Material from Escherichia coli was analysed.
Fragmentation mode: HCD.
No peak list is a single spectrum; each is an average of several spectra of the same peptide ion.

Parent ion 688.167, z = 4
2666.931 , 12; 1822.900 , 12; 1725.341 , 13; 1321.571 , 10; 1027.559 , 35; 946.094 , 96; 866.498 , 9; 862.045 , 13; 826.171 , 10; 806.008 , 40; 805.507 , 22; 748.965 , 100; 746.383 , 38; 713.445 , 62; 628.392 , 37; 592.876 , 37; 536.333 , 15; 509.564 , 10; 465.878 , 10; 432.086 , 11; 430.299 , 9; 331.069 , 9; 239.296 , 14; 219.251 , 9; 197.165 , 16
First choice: VGYQAQVIPALLAGLALGVIETRLKR
Conf.: 90%
Elemental formula: C126H217N35O33 | Calculated monoisotopic mass: 2748.6378 Da | Explained intensity: 76% | Bonds covered: 9 of 25
Peak identities: 536.33 is y9^2, 592.88 is y10^2, 628.39 is y11^2, 713.45 is y13^2, 746.38 is b7, 748.97 is y14^2, 805.51 is y15^2, 806.01 is y15^2+i, 862.05 is y16^2, 946.09 is y18^2, 1027.56 is b10